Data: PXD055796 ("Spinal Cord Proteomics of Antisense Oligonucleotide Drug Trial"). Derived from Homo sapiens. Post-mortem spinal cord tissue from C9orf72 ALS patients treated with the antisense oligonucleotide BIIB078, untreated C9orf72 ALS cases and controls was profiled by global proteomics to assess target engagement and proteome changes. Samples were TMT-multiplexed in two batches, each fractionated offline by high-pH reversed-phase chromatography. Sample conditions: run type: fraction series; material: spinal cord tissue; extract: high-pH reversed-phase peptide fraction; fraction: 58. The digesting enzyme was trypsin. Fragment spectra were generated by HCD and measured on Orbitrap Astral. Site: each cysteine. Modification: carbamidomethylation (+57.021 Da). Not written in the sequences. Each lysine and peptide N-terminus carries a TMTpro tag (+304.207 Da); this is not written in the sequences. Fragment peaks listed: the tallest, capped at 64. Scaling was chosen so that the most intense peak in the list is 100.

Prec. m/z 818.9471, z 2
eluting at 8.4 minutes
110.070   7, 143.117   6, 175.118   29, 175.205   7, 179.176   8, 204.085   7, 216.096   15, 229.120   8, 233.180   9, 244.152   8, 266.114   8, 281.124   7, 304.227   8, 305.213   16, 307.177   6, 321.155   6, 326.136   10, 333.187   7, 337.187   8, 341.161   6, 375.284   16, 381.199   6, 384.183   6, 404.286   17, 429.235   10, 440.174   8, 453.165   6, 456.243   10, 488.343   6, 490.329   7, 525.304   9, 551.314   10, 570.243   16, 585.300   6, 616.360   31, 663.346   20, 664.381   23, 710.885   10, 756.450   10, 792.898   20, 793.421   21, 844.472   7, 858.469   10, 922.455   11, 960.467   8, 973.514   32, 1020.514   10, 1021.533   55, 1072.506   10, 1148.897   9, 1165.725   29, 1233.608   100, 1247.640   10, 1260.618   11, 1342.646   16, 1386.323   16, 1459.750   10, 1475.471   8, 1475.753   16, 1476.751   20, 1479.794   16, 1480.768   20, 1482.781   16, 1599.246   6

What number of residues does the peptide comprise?
It has 11 residues.

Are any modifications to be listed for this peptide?
No reportable modification.

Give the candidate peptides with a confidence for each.
1. VPDVEEVNLYR (99%)

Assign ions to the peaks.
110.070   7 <?>, 143.117   6 <?>, 175.118   29 <y1>, 175.205   7 <?>, 179.176   8 <?>, 204.085   7 <?>, 216.096   15 <?>, 229.120   8 <?>, 233.180   9 <?>, 244.152   8 <?>, 266.114   8 <?>, 281.124   7 <?>, 304.227   8 <?>, 305.213   16 <cleaved tag>, 307.177   6 <?>, 321.155   6 <y2-17>, 326.136   10 <?>, 333.187   7 <?>, 337.187   8 <?>, 341.161   6 <?>, 375.284   16 <?>, 381.199   6 <?>, 384.183   6 <?>, 404.286   17 <b1>, 429.235   10 <?>, 440.174   8 <?>, 453.165   6 <?>, 456.243   10 <internal-EVNL>, 488.343   6 <?>, 490.329   7 <?>, 525.304   9 <?>, 551.314   10 <?>, 570.243   16 <internal-PDVEE>, 585.300   6 <?>, 616.360   31 <b3>, 663.346   20 <?>, 664.381   23 <y5>, 710.885   10 <?>, 756.450   10 <?>, 792.898   20 <?>, 793.421   21 <y6>, 844.472   7 <b5>, 858.469   10 <?>, 922.455   11 <y7>, 960.467   8 <?>, 973.514   32 <b6>, 1020.514   10 <?>, 1021.533   55 <y8>, 1072.506   10 <?>, 1148.897   9 <?>, 1165.725   29 <?>, 1233.608   100 <y10>, 1247.640   10 <?>, 1260.618   11 <?>, 1342.646   16 <?>, 1386.323   16 <?>, 1459.750   10 <?>, 1475.471   8 <?>, 1475.753   16 <?>, 1476.751   20 <?>, 1479.794   16 <?>, 1480.768   20 <?>, 1482.781   16 <?>, 1599.246   6 <?>